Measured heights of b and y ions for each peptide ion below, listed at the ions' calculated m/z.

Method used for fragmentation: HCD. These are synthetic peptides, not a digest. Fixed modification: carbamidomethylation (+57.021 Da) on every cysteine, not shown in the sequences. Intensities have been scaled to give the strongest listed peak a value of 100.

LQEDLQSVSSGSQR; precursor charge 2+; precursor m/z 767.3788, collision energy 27
175.119/6 (y1)
242.150/71 (b2)
303.178/4 (y2)
371.193/18 (b3)
390.210/5 (y3)
447.231/15 (y4)
486.219/32 (b4)
524.773/1 (y10++)
534.263/24 (y5)
582.286/3 (y11++)
599.304/20 (b5)
621.295/100 (y6)
646.807/3 (y12++)
710.837/10 (y13++)
720.363/31 (y7)
727.362/15 (b6)
807.396/90 (y8)
814.394/6 (b7)
913.463/7 (b8)
935.454/58 (y9)
1000.495/1 (b9)
1048.538/19 (y10)
1087.527/1 (b10)
1144.548/1 (b11)
1163.565/23 (y11)
1231.580/1 (b12)
1292.608/58 (y12)
1359.639/1 (b13)
1420.666/1 (y13)

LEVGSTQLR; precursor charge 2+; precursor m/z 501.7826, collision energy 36
175.119/16 (y1)
243.134/56 (b2)
288.203/5 (y2)
416.262/6 (y3)
517.309/12 (y4)
604.341/18 (y5)
661.363/84 (y6)
760.431/100 (y7)
889.474/21 (y8)

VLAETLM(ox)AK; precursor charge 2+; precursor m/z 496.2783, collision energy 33
147.113/40 (y1)
213.160/69 (b2)
218.150/4 (y2)
284.197/8 (b3)
365.185/36 (y3)
446.744/6 (y8++)
478.269/15 (y4)
579.317/29 (y5)
708.360/26 (y6)
779.397/100 (y7)
892.481/18 (y8)

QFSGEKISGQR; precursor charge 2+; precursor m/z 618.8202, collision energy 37
175.119/25 (y1)
276.134/10 (b2)
303.178/4 (y2)
344.709/7 (y6++)
360.199/16 (y3)
363.166/5 (b3)
409.230/2 (y7++)
437.741/7 (y8++)
447.231/78 (y4)
481.257/23 (y9++)
554.791/11 (y10++)
560.315/67 (y5)
688.410/52 (y6)
817.453/14 (y7)
874.474/37 (y8)
961.506/100 (y9)
1062.521/2 (b10)
1108.575/12 (y10)

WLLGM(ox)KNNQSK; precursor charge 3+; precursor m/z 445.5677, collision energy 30
147.113/35 (y1)
234.145/27 (y2)
300.171/16 (b2)
359.696/8 (y6++)
362.203/6 (y3)
430.228/19 (b7++)
433.213/18 (y7++)
461.724/71 (y8++)
476.246/17 (y4)
518.266/100 (y9++)
574.808/54 (y10++)
590.289/41 (y5)
718.384/30 (y6)
859.449/8 (b7)
865.420/3 (y7)
922.441/26 (y8)

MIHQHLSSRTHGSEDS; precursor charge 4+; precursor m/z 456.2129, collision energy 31
106.050/100 (y1)
221.077/27 (y2)
245.132/15 (b2)
324.158/11 (b5++)
380.700/7 (b6++)
382.191/28 (b3)
424.216/2 (b7++)
443.560/12 (b11+++)
462.567/22 (b12+++)
510.249/10 (b4)
526.573/7 (y14+++)
534.592/14 (b14+++)
545.782/2 (b9++)
572.934/27 (b15+++)
588.268/6 (y11++)
647.308/19 (b5)
656.797/2 (y12++)
664.836/3 (b11++)
693.346/7 (b12++)
801.384/2 (b14++)

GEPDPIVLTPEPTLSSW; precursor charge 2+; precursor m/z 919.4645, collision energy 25
205.097/23 (y1)
284.124/1 (b3)
292.129/26 (y2)
379.161/10 (y3)
399.151/2 (b4)
492.245/2 (y4)
609.288/15 (b6)
690.346/37 (y6)
708.356/50 (b7)
819.388/1 (y7)
821.440/79 (b8)
916.441/72 (y8)
922.488/44 (b9)
1017.489/100 (y9)
1130.573/30 (y10)
1148.583/11 (b11)
1229.641/12 (y11)
1346.684/4 (b13)
1439.778/3 (y13)
1459.768/11 (b14)
1546.800/8 (b15)
1633.832/3 (b16)